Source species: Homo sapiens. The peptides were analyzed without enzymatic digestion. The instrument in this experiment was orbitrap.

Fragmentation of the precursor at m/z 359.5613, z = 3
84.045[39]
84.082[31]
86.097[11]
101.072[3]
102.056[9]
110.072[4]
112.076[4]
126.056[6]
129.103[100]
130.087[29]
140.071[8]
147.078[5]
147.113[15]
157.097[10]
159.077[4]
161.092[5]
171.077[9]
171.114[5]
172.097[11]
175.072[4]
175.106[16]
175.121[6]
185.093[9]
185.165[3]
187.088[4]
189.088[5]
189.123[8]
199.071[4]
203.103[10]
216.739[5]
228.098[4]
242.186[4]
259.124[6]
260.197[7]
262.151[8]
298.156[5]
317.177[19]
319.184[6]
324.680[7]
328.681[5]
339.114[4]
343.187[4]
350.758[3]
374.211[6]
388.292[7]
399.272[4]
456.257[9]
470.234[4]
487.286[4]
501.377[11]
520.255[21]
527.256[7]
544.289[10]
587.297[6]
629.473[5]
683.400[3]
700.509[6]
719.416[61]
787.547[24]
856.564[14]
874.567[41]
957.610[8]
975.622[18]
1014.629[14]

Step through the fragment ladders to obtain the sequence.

The neutral mass calculated from the precursor m/z 359.5613 and charge 3+ is 1075.662 Da.

y ladder, starting at 19.018 for water plus a proton, read from the C-terminus:
y1 147.113: +128.095 = K
y2 260.197: +113.084 = L/I
y3 388.292: +128.095 = K
y4 501.377: +113.085 = L/I
y5 629.473: +128.096 = K
y6 700.509: +71.036 = A
y7 787.547: +87.038 = S
y8 874.567: +87.020 = S
y9 975.622: +101.055 = T
MH+ - last y ion: 101.05 = T

We match the spectrum to TTSSAKIKLK, calculated mass 1075.660 Da. Caveat: nothing in these steps tells L from I.

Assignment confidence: 0.99
Ion assignments: 84.082 K-NH3 immonium | 86.097 L/I immonium | 129.103 y1-H2O | 130.087 y1-NH3 | 147.113 y1 | 175.106 a2 | 185.093 b2-H2O | 203.103 b2 | 242.186 y2-H2O | 260.197 y2 | 350.758 y6^2 | 388.292 y3 | 501.377 y4 | 629.473 y5 | 700.509 y6 | 787.547 y7 | 856.564 y8-H2O | 874.567 y8 | 957.610 y9-H2O | 975.622 y9